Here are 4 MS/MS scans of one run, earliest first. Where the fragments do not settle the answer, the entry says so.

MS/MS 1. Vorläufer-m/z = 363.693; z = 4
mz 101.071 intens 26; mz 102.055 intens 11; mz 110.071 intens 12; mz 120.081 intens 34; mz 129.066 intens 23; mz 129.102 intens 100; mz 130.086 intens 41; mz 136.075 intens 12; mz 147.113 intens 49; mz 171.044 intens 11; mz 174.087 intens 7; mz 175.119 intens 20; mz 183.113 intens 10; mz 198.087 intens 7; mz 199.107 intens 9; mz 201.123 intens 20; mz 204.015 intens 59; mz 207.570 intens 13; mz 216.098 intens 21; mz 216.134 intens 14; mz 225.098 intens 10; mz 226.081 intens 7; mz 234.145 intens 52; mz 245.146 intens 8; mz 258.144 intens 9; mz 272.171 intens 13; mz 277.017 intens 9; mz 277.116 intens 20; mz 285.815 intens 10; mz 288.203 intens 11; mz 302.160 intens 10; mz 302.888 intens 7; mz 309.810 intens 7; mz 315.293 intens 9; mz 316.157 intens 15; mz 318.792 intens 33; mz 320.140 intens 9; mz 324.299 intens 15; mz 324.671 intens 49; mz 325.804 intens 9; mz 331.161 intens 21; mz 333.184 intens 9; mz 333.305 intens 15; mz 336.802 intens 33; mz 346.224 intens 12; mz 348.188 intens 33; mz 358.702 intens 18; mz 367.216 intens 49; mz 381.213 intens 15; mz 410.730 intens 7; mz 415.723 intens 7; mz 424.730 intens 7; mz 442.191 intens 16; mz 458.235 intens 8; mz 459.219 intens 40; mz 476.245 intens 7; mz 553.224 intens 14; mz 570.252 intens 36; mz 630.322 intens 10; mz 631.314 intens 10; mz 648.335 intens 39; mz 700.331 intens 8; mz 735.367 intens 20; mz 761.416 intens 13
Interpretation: KKEFDISQQNSK (99%)
Taxon: Mus musculus | Observed mass: 1450.743 Da | Order not fixed by the main ion series: E3-D5
Annotation: 101.071 [immonium Q]; 102.055 [immonium E]; 120.081 [immonium F]; 129.102 [b2++]; 130.086 [y1-NH3]; 147.113 [y1]; 183.113 [int(IS-H2O)]; 198.087 [int(SQ-H2O)]; 201.123 [int(IS)]; 216.098 [int(SQ)]; 216.134 [y2-H2O]; 234.145 [y2]; 258.144 [int(KE)]; 277.116 [int(EF)]; 316.157 [b5-NH3++]; 324.671 [b5++]; 331.161 [y3-NH3]; 348.188 [y3]; 381.213 [b6++]; 415.723 [b7-H2O++]; 424.730 [b7++]; 458.235 [y4-H2O]; 459.219 [y4-NH3]; 476.245 [y4]; 630.322 [b5-H2O]; 631.314 [b5-NH3]; 648.335 [b5]; 761.416 [b6]

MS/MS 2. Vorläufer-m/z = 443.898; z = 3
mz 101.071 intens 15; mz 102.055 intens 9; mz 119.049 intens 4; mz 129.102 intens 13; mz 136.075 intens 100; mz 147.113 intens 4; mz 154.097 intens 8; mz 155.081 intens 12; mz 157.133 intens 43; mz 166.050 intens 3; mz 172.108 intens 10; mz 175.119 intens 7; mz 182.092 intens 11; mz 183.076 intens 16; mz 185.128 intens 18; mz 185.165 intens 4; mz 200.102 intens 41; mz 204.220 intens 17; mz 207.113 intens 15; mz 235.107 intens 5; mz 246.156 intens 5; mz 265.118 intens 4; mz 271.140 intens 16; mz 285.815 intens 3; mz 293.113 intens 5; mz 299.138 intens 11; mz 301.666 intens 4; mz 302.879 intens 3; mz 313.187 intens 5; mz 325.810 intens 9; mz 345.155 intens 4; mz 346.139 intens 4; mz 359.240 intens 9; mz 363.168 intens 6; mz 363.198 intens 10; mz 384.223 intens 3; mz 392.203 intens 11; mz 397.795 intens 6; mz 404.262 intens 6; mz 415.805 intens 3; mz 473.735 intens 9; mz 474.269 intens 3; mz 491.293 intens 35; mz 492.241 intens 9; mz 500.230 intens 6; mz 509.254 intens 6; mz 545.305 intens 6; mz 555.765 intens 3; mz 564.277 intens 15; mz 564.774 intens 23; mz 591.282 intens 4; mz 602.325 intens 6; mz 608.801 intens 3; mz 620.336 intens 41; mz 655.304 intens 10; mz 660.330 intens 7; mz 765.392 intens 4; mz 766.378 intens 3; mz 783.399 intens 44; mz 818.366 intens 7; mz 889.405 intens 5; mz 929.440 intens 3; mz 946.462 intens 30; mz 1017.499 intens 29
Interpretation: unidentified
Observed mass: 1328.672 Da

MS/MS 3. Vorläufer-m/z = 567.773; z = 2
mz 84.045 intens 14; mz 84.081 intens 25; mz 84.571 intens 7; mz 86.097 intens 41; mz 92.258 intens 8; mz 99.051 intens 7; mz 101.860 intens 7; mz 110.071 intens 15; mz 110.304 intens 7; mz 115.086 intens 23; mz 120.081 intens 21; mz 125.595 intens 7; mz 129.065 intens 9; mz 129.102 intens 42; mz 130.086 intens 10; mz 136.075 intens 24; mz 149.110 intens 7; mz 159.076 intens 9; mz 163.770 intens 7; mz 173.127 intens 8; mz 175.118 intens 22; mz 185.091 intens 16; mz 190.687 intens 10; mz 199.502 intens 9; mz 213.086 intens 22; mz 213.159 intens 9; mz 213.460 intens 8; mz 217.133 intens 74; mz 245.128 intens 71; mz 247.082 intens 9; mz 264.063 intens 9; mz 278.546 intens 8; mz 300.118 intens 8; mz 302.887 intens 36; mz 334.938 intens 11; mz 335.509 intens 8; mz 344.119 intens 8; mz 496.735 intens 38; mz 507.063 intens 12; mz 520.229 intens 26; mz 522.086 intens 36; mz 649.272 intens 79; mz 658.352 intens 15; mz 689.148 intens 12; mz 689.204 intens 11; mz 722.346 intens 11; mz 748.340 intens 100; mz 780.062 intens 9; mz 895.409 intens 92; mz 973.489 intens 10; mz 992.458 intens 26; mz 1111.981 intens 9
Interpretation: AAPFVEC(cam)QGR (99%)
Taxon: Mus musculus | Observed mass: 1133.531 Da | Order not fixed by the main ion series: C7-G9
Annotation: 84.045 [immonium E-H2O]; 115.086 [a2]; 120.081 [immonium F]; 175.118 [y1]; 496.735 [y8++]; 520.229 [y4]; 649.272 [y5]; 748.340 [y6]; 895.409 [y7]; 992.458 [y8]

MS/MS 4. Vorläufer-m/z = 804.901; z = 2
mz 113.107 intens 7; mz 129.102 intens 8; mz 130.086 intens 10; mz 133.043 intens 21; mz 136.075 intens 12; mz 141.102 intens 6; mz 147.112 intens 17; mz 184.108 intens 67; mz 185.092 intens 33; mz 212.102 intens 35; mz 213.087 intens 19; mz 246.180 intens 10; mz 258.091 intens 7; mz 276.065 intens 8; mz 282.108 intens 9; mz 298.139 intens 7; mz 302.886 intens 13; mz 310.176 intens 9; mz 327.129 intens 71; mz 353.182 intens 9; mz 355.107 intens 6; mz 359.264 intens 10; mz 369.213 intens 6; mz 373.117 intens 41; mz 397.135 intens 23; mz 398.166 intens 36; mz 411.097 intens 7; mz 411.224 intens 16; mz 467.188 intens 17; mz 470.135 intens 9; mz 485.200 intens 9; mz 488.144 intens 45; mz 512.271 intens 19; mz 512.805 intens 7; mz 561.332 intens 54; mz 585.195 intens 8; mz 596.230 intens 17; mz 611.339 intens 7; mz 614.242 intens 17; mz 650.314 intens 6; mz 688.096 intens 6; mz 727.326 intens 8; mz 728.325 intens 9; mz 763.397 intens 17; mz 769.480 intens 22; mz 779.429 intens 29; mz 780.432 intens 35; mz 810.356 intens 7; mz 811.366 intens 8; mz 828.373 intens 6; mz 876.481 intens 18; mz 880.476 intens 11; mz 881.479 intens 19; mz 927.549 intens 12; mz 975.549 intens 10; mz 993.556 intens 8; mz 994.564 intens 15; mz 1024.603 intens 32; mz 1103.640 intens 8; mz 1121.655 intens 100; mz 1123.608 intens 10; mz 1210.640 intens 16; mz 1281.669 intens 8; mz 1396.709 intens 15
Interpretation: DPC(cam)DPPGTPEAIIVK (99%)
Taxon: Mus musculus | Observed mass: 1607.787 Da | Order not fixed by the main ion series: D1-P2, G7-T8, P9-I12
Annotation: 129.102 [y1-H2O]; 130.086 [y1-NH3]; 133.043 [immonium C(cam)]; 147.112 [y1]; 185.092 [a2]; 213.087 [b2]; 246.180 [y2]; 298.139 [int(PEA)]; 353.182 [int(PPGT)]; 355.107 [b3-H2O]; 359.264 [y3]; 373.117 [b3]; 411.224 [int(PEAI)]; 470.135 [b4-H2O]; 488.144 [b4]; 512.805 [y10++]; 561.332 [y11++]; 585.195 [b5]; 769.480 [y7]; 927.549 [y9]; 1024.603 [y10]; 1103.640 [y11-H2O]; 1121.655 [y11]; 1396.709 [y13]

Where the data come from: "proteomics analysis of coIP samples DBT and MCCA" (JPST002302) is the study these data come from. The sample material stems from Mus musculus. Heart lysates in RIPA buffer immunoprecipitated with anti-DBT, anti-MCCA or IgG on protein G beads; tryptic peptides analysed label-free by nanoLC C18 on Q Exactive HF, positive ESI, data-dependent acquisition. Conditions of this sample: treatment: IgG control pull-down. Proteolytic enzyme: trypsin. The method of fragmentation was HCD.